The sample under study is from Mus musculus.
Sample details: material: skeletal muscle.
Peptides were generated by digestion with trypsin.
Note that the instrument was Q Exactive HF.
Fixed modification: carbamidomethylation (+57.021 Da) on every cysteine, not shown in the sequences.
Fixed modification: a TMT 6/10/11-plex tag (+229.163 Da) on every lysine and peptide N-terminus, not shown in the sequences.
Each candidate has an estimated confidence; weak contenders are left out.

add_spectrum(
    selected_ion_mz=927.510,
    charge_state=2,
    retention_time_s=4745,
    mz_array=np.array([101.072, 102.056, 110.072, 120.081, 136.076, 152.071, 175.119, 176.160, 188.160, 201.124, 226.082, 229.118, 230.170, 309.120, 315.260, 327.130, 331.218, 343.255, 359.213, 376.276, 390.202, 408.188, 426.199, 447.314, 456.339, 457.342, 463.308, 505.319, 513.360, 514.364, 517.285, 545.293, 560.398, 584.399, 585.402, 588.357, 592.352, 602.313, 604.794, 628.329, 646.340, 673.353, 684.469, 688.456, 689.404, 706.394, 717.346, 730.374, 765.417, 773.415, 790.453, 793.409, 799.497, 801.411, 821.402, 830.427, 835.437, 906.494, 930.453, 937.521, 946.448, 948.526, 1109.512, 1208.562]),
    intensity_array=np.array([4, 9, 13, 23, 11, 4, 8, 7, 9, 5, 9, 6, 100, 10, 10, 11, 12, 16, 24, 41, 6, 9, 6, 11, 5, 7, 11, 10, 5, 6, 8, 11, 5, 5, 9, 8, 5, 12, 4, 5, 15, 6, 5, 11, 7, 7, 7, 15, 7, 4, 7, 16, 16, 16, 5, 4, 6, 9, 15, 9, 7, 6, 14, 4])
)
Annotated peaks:
- 230.17: whole tag
- 376.28: y1
- 359.21: b1
- 120.08: F immonium
- 793.41: b4
- 646.34: b3
- 331.22: a1
- 545.29: b2
- 463.31: y2
- 906.49: b5
- 102.06: E immonium
- 706.39: y4
- 765.42: a4
- 835.44: y5
- 948.53: y6
- 628.33: b3-H2O
- 592.35: y3
First choice: EWTFIIENESK, 99%
Modifications: only the fixed ones
Elemental formula: C80[13C]8H134N16[15N]2O25
Bond coverage: 10 of 10
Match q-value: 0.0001
From protein: EH domain-binding protein 1-like protein 1 (Ehbp1l1, Q99MS7)
Protein's organism: Mus musculus
Precursor neutral mass: 1853.005 Da
Order taken from the database: none